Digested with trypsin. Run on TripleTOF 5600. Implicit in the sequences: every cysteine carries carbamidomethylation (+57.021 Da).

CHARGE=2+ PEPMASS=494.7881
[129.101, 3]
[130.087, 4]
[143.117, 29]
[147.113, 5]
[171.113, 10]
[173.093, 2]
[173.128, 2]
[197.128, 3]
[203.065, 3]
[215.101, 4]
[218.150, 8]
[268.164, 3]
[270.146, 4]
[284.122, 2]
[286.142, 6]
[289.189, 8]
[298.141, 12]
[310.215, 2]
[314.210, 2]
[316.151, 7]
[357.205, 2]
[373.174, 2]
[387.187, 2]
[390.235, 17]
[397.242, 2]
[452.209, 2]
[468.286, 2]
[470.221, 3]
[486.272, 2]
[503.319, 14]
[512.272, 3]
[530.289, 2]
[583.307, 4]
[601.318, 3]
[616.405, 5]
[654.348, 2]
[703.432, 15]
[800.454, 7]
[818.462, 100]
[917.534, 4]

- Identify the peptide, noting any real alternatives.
  AVDSLLTAAK, confident

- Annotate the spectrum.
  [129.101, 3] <y1-H2O+>
[130.087, 4] <y1-NH3+>
[143.117, 29] <a2+>
[147.113, 5] <y1+>
[171.113, 10] <b2+>
[173.093, 2] <int. TA>
[173.128, 2] <unassigned>
[197.128, 3] <unassigned>
[203.065, 3] <int. DS>
[215.101, 4] <int. VD>
[218.150, 8] <y2+>
[268.164, 3] <unassigned>
[270.146, 4] <unassigned>
[284.122, 2] <unassigned>
[286.142, 6] <b3+>
[289.189, 8] <y3+>
[298.141, 12] <int. DSL-H2O>
[310.215, 2] <unassigned>
[314.210, 2] <int. SLL>
[316.151, 7] <int. DSL>
[357.205, 2] <unassigned>
[373.174, 2] <b4+>
[387.187, 2] <unassigned>
[390.235, 17] <y4+>
[397.242, 2] <unassigned>
[452.209, 2] <unassigned>
[468.286, 2] <unassigned>
[470.221, 3] <unassigned>
[486.272, 2] <precursor-NH3++>
[503.319, 14] <y5+>
[512.272, 3] <unassigned>
[530.289, 2] <unassigned>
[583.307, 4] <unassigned>
[601.318, 3] <unassigned>
[616.405, 5] <y6+>
[654.348, 2] <unassigned>
[703.432, 15] <y7+>
[800.454, 7] <y8-H2O+>
[818.462, 100] <y8+>
[917.534, 4] <y9+>

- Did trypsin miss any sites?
  No site was missed.

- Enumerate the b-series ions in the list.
  b2, b3 and b4.

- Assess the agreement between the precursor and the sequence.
  The error is +1.6 ppm, given a calculated m/z of 494.7873.